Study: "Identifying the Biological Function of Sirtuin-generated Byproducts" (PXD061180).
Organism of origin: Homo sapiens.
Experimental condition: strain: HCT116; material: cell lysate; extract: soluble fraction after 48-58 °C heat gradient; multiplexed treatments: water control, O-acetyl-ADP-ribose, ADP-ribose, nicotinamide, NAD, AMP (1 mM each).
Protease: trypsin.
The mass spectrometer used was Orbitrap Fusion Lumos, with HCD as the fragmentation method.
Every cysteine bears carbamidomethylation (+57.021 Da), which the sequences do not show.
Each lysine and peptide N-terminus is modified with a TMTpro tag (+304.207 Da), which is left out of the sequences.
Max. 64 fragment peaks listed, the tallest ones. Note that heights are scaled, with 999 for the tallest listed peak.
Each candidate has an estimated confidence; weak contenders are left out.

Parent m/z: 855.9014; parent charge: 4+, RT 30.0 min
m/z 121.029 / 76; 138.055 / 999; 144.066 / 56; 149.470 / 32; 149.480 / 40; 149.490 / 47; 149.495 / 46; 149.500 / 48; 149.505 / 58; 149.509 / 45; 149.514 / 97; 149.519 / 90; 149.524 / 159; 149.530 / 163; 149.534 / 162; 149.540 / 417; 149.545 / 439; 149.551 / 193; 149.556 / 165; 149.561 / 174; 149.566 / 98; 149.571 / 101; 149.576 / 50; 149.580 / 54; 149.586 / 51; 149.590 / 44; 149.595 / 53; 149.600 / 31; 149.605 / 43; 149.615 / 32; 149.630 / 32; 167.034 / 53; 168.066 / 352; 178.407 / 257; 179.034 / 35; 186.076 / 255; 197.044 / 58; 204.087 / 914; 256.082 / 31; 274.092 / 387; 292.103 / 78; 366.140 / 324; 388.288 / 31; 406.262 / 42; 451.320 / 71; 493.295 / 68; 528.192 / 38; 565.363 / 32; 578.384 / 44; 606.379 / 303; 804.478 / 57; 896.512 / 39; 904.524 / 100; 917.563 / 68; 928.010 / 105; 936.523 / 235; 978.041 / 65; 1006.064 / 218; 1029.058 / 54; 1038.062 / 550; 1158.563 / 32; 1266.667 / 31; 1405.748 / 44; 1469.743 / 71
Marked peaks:
y1 +K	451.320
y2 +N	565.363
y8	1266.667
b1 +T	406.262
b2 +S	493.295
b3 +I	606.379
b5 +PT	804.478
b6 +I	917.563
a3	578.384
HexNAc fragment oxonium	138.055
HexNAc fragment oxonium	144.066
HexNAc-2H2O oxonium	168.066
HexNAc-H2O oxonium	186.076
HexNAc oxonium	204.087
NeuAc-H2O oxonium	274.092
NeuAc oxonium	292.103
HexHexNAc oxonium	366.140
Hex2HexNAc oxonium	528.192
Y0 2+	936.523
Y1 2+	1038.062
First choice: TSIPTINM(+15.99)EN(+1548.54)K
Probability: 90%
Formula: C127[13C]14H236N20[15N]4O69S
Calculated mass: 3419.5768 Da
Matched intensity: 54%
Cleavages seen: 7 of 10
Protein: Integrin alpha-3 (ITGA3, P26006)
Location: 960-970
Measured neutral mass: 3419.576 Da
Order taken from the database: P4-T5, N7-E9